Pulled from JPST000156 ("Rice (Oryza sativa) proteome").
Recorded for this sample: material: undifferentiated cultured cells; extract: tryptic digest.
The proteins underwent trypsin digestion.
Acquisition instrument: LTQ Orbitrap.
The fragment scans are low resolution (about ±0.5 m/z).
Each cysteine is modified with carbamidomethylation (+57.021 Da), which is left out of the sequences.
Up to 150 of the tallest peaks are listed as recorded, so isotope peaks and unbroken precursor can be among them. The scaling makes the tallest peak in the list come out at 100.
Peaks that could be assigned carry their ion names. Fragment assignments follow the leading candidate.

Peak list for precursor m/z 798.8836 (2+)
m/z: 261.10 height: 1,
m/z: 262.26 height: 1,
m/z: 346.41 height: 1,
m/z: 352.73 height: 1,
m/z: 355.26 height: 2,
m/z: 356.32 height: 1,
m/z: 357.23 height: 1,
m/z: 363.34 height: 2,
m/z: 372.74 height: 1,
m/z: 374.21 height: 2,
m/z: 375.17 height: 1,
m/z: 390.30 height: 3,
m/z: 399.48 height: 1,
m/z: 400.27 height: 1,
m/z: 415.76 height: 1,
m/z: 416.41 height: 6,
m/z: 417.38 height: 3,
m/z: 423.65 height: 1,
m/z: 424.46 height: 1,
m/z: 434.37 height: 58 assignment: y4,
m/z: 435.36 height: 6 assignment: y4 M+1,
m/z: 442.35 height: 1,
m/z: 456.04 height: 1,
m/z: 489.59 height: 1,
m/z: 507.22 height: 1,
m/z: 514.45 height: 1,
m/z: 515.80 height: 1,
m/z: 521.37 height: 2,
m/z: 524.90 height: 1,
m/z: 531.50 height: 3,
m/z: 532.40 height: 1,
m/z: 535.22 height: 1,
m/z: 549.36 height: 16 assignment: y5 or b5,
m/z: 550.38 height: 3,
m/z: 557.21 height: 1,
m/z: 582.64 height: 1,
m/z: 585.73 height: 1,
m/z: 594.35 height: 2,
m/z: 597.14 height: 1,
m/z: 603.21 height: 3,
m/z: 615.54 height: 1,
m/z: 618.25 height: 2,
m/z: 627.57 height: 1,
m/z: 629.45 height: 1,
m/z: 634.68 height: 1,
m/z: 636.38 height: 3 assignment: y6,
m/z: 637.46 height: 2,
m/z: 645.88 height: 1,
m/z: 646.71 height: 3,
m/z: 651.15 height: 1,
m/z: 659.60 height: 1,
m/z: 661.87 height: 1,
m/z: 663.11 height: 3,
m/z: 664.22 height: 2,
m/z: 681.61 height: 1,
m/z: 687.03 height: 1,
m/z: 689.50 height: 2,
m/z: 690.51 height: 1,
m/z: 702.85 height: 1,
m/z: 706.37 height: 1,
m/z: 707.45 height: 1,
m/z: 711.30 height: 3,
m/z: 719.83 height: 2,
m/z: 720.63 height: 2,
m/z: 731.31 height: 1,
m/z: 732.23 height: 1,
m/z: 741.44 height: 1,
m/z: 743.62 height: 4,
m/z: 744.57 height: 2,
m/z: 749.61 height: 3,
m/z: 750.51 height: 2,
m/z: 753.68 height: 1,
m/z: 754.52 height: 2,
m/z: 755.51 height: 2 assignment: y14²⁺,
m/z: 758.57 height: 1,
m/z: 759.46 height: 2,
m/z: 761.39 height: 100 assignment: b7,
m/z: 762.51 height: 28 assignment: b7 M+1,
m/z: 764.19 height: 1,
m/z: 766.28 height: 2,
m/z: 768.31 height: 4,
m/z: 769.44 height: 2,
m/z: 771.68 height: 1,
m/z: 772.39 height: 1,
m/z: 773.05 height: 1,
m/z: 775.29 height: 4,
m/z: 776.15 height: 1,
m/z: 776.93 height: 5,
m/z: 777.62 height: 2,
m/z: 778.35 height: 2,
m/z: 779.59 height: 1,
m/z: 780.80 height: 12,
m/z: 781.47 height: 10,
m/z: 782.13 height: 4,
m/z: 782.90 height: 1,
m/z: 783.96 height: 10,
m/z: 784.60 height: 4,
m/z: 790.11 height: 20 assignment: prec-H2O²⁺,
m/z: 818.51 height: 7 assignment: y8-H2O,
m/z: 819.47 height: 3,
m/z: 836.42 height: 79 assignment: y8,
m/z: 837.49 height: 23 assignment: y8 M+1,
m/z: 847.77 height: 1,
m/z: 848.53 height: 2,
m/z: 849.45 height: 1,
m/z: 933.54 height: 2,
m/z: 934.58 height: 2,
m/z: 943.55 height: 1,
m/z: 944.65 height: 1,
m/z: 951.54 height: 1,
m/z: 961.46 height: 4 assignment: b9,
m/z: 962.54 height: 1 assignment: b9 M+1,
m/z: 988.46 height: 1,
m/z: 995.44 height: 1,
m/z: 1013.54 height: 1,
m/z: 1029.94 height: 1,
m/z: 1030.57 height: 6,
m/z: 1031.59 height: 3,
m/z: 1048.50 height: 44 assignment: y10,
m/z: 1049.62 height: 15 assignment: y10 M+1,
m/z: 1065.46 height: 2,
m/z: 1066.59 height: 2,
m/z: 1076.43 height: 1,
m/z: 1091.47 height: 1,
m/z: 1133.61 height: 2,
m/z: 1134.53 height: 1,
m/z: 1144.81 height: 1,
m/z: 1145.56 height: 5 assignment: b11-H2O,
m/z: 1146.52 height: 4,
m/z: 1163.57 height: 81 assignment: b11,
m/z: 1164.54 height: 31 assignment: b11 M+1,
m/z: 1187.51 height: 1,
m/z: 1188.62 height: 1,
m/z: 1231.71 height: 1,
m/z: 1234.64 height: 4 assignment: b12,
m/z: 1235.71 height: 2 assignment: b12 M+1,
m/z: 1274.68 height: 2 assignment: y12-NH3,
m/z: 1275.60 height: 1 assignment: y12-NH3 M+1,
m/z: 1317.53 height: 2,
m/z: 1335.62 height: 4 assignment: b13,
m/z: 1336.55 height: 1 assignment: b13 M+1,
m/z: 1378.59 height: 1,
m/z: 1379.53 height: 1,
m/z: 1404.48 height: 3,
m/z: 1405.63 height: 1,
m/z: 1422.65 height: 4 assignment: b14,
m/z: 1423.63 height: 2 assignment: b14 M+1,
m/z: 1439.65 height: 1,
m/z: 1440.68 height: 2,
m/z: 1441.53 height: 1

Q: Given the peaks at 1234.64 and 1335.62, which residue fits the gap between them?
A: The gap amounts to 100.98; the matching residue is threonine (T) at residue mass 101.05.

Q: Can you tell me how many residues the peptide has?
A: 15 amino acid residues.

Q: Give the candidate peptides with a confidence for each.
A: SAFSRPDSLSDATSR [very high]

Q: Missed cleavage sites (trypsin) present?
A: No site was missed.

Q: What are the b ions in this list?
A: b7, b9, b11, b12, b13 and b14.

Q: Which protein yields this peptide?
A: PRA1 family protein (Os05g0474400, Q65WW5), residues 68 to 82 (shared; other genes: 1).

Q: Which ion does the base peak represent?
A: The peak at m/z 761.39 is the ion b7, which here means the first 7 residues (SAFSRPD), charge 1+.